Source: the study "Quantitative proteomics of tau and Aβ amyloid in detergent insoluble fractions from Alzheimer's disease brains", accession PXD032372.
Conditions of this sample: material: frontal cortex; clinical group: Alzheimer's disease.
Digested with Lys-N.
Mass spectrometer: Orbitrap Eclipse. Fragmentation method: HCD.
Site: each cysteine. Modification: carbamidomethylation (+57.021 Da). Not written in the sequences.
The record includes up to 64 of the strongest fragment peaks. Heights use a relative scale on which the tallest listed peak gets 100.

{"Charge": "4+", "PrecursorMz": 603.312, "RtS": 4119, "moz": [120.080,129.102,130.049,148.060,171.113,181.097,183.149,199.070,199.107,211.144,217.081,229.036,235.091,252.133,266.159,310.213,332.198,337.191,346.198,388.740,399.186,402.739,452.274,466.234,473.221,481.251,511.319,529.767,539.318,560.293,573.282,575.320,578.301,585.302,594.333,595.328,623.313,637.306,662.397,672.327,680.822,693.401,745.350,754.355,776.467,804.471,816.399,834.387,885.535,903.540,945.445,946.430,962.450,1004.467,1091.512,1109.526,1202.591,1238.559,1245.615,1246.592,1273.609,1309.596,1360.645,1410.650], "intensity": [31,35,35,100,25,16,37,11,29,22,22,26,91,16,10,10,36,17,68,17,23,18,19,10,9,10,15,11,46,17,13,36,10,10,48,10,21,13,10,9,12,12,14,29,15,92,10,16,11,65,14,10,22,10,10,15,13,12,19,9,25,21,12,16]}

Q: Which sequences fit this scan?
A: KHGGTIPIVPTAEFQDRISGASE (confident)

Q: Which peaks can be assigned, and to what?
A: 148.06: y1, 804.47: b8, 235.09: y2, 346.20: b7 2+, 903.54: b9, 594.33: b6, 183.15: internal IP-CO, 130.05: y1-H2O, 120.08: immonium F, 754.36: y14 2+, 199.11: internal PT, 171.11: internal PT-CO, 399.19: internal PTAE, 211.14: internal IP, 962.45: y9, 217.08: y2-H2O, 1309.60: y12, 452.27: b9 2+, 402.74: b8 2+, 337.19: b7-H2O 2+, 834.39: y8, 1410.65: y13, 181.10: internal PT-H2O, 1109.53: y10, 745.35: y14-H2O 2+, 1238.56: y11, 885.54: b9-H2O, 266.16: b2, 481.25: b5, 1091.51: y10-H2O, 310.21: internal PIV, 473.22: y9-NH3 2+

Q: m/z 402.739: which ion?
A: Peak at m/z 402.739, assigned b8 2+: the first 8 residues (KHGGTIPI), charge 2+.

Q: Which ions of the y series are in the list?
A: y1, y2, y8, y9, y10, y11, y12, y13 and y14.

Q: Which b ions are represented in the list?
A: b2, b5, b6, b7, b8 and b9.

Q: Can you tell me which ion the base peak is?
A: You are looking at y1 at m/z 148.060, which corresponds to the last residue (E), charge 1+.